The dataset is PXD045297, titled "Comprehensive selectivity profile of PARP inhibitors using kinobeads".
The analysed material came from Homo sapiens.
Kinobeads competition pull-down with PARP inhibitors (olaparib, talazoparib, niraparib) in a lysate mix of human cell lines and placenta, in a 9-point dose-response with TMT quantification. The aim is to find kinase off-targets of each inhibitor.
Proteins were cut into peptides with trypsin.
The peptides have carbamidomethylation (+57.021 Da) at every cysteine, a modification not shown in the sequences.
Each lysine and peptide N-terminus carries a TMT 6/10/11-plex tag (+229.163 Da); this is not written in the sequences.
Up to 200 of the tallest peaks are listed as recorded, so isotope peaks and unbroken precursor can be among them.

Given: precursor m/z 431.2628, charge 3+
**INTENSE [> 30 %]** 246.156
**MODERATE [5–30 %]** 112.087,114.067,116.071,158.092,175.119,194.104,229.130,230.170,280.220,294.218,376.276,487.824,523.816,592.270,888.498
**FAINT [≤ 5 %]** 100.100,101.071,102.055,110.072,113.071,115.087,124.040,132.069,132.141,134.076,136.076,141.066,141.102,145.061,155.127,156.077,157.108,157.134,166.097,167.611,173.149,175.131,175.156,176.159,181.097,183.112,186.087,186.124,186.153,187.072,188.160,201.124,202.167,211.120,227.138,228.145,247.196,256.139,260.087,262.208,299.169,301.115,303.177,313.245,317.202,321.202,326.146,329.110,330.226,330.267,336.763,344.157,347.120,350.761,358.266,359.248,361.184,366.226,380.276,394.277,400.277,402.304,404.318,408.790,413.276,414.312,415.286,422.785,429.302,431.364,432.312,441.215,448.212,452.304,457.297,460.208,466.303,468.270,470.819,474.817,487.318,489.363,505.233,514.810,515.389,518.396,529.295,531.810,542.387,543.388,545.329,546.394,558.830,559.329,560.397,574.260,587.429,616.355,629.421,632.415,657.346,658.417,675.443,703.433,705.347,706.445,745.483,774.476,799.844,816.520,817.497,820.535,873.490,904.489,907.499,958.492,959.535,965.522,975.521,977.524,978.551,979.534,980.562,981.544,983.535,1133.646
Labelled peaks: 112.087 immonium R-NH3 | 145.061 SG internal | 157.108 y(1)-H2O | 158.092 y(1)-NH3 | 175.119 y(1) | 181.097 y(3)^2 | 183.112 IS-H2O internal | 187.072 DA internal | 201.124 IS internal | 228.145 y(2)-H2O | 229.130 y(2)-NH3 | 230.170 cleaved tag | 246.156 y(2) | 260.087 GSD internal | 294.218 b(1)^2 | 344.157 y(3)-NH3 | 347.120 SGSD internal | 350.761 b(2)^2 | 361.184 y(3) | 394.277 b(3)^2 | 422.785 b(4)^2 | 448.212 y(4) | 457.297 b(5)-H2O^2 | 466.303 b(5)^2 | 505.233 y(5) | 514.810 b(6)-H2O^2 | 523.816 b(6)^2 | 559.329 b(7)^2 | 574.260 y(6)-H2O | 587.429 b(1) | 592.270 y(6) | 705.347 y(7)
Putative peptide: KISGSDAR (confidence 0.99)
Calculated mass: 1290.7661 Da; Precursor mass error: +0.3 ppm; Organism: Homo sapiens; Measured neutral mass: 1290.767 Da; Order taken from the database: none